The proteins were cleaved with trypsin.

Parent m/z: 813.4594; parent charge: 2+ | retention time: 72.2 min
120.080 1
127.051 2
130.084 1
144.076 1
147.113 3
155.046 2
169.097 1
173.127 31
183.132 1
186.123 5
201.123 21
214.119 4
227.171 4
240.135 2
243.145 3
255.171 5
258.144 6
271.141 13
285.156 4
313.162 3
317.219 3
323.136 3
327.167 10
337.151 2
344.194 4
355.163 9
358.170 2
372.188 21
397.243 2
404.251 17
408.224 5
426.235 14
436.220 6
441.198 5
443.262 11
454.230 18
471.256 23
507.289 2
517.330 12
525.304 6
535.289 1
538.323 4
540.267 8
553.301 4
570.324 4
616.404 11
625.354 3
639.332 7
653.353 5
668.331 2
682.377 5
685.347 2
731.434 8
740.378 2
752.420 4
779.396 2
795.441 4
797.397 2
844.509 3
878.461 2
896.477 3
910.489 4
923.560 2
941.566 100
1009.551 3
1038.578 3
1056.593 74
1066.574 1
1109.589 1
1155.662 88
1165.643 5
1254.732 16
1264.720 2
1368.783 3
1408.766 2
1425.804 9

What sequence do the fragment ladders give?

Taking the precursor at m/z 813.4594 with its charge of 2+, we get a neutral mass of 1624.904 Da.

The y ions, taken from the C-terminus, build up from water plus a proton (19.018):
y1 147.113: +128.095 = K
y3 317.219: +170.106 = a mass that would fit A + V, or G + L/I
y4 404.251: +87.032 = S
y5 517.330: +113.079 = L/I
y6 616.404: +99.074 = V
y7 731.434: +115.030 = D
y8 844.509: +113.075 = L/I
y9 941.566: +97.057 = P
y10 1056.593: +115.027 = D
y11 1155.662: +99.069 = V
y12 1254.732: +99.070 = V
y13 1368.783: +114.051 = N
y14 1425.804: +57.021 = G
Spacing between the final y ion and MH+: 200.11 = a mass that would fit L/I + S, or T + V

b fragments, read from the N-terminus, starting with one proton (1.007):
b2 201.123: +200.116 = a mass that would fit L/I + S, or T + V
b3 258.144: +57.021 = G
b4 372.188: +114.044 = N
b5 471.256: +99.068 = V
b6 570.324: +99.068 = V
b7 685.347: +115.023 = D
b(n) 1109.589: +424.242 = a gap, left open

So far the sequence reads [200.116]GNVVDPLDVLS[170.106]K, with masses in place of the unread parts. Read L as L or I.

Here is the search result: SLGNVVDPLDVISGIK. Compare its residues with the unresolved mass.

Gap 200.116 -> SL (200.116)
Gap 170.106 -> GI (170.106)
Its calculated mass is 1624.904 Da, and the precursor gives 1624.904.

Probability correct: 99%
Ion assignments: 941.566 y9; 1155.662 y11; 1056.593 y10; 173.127 a2; 471.256 b5; 201.123 b2; 372.188 b4; 454.230 b5-NH3; 404.251 y4; 1254.732 y12; 271.141 int GNV; 517.330 y5; 443.262 a5; 616.404 y6; 355.163 b4-NH3; 1425.804 y14; 731.434 y7; 258.144 b3; 186.123 int NV-CO; 441.198 int DPLD; 214.119 int NV; 553.301 b6-NH3; 570.324 b6; 285.156 int LGN; 538.323 int PLDVI; 344.194 a4; 1038.578 y10-H2O; 147.113 y1; 844.509 y8; 1368.783 y13; 317.219 y3; 625.354 int PLDVIS; 685.347 b7; 923.560 y9-H2O; 668.331 b7-NH3; 878.461 b9-NH3; 1408.766 y14-NH3; 240.135 b3-H2O; 130.084 y1-NH3; 1109.589 b11